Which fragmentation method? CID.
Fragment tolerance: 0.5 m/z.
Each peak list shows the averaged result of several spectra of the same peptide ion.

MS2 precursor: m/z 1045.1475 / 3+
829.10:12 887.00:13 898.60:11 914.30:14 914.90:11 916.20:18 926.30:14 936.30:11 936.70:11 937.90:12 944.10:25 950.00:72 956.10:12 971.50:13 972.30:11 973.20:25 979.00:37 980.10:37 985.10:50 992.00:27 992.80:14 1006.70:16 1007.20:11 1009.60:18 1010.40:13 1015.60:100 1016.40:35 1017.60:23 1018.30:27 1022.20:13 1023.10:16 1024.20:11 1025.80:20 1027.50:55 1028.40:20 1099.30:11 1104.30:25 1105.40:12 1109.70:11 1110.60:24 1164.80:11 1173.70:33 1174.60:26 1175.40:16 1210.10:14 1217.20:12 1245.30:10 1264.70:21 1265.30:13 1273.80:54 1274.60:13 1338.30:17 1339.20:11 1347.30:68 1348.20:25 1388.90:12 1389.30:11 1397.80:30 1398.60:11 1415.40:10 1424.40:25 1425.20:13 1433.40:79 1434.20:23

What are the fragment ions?
ion	m/z
y18 2+	887.00
y19 2+ +V	936.70
y20 2+ +Y	1018.30
y22 2+ +GQ	1110.60
y24 2+ +AQ	1210.10
b9	914.30
b10 +G	971.50
b16 2+	829.10
b21 2+	1015.60
b23 2+ +ST	1109.70
b24 2+ +Q	1173.70
b25 2+ +S	1217.20
b26 2+ +L	1273.80
b27 2+ +F	1347.30
b28 2+ +T	1397.80
b29 2+ +A	1433.40
b18 2+ or y8	916.20

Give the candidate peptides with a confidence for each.
AVANC(cam)QAAQGQYVHTGSSGAASTQSLFTASY
Chance of being right: 99%

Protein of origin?
Fructose-bisphosphate aldolase B (Aldob, P00884), residues 332 to 362.